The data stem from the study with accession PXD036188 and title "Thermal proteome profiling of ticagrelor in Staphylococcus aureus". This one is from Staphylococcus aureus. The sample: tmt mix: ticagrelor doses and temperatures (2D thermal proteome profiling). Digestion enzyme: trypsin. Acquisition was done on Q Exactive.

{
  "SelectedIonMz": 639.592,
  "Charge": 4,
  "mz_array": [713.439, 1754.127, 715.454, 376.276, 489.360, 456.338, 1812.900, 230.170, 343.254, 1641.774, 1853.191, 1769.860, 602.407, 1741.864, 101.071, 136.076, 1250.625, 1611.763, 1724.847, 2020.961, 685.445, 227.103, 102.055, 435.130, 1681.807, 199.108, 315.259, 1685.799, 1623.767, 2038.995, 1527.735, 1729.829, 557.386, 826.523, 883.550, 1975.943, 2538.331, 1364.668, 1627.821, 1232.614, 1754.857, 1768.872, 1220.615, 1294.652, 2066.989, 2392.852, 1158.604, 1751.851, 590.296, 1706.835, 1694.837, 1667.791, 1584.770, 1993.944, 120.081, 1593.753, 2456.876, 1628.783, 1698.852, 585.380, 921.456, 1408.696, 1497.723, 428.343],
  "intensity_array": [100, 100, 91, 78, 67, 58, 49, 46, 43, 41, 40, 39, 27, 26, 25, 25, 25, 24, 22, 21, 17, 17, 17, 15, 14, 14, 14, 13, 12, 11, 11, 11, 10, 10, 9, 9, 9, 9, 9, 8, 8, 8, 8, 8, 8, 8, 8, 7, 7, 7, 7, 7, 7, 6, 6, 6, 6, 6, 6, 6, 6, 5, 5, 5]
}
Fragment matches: no ion series assigned
Call: not identified